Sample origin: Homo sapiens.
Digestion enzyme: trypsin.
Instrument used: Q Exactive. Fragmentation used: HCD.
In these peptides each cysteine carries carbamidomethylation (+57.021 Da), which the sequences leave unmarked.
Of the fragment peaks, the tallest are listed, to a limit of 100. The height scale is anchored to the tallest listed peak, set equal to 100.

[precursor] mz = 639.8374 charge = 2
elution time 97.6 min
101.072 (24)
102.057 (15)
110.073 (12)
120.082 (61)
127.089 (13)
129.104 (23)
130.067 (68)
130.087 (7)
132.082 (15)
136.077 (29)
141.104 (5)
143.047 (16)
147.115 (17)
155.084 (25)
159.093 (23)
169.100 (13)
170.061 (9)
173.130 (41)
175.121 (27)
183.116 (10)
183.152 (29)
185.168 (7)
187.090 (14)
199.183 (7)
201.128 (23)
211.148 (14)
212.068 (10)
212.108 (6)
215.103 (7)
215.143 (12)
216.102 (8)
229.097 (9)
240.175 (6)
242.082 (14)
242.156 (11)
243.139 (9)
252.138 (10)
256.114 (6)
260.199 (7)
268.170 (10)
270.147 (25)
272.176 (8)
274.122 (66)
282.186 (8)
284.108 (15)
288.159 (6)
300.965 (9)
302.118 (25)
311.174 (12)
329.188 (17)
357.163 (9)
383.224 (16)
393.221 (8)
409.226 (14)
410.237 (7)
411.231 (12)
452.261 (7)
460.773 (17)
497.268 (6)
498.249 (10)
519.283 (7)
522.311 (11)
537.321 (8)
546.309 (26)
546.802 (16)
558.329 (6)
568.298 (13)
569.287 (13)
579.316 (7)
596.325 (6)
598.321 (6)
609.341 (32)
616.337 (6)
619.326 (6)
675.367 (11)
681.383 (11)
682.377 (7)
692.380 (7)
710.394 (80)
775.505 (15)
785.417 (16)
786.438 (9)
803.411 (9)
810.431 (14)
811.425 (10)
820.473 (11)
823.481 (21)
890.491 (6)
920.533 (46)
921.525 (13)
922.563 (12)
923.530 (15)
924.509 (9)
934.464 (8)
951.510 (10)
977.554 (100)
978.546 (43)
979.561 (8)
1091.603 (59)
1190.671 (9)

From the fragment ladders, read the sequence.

Precursor neutral mass is 1277.660 Da (m/z 639.8374, charge state 2+).

With water plus a proton (19.018) as the starting point, the y ladder from the C-terminus reads:
y1 175.121: +156.103 = R
y3 409.226: +234.105 = possibly A + Y, or F + S, or H + P
y4 522.311: +113.085 = L/I
y5 609.341: +87.030 = S
y6 710.394: +101.053 = T
y7 823.481: +113.087 = L/I
y8 920.533: +97.052 = P
y9 977.554: +57.021 = G
Taking the last y ion from MH+ leaves 301.11 = possibly D + W

Reading, N- to C-terminus: [301.11]GPLTSL[234.105]R (unresolved stretches are given as masses). Any L could be I.

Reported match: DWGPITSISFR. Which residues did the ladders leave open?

DW accounts for the 301.11 gap (calc. 301.106).
SF accounts for the 234.105 gap (calc. 234.100).
Total: 1277.640 Da calculated, 1277.660 Da from the precursor.

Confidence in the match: almost certain
Ion assignments: 120.082 = Imm-F | 159.093 = Imm-W | 175.121 = y1 | 268.170 = GPI internal | 270.147 = SIS-H2O internal | 274.122 = a2 | 284.108 = b2-H2O | 288.159 = SIS internal | 302.118 = b2 | 409.226 = y3 | 452.261 = y8-NH3^2 | 460.773 = y8^2 | 522.311 = y4 | 609.341 = y5 | 692.380 = y6-H2O | 710.394 = y6 | 823.481 = y7 | 920.533 = y8 | 977.554 = y9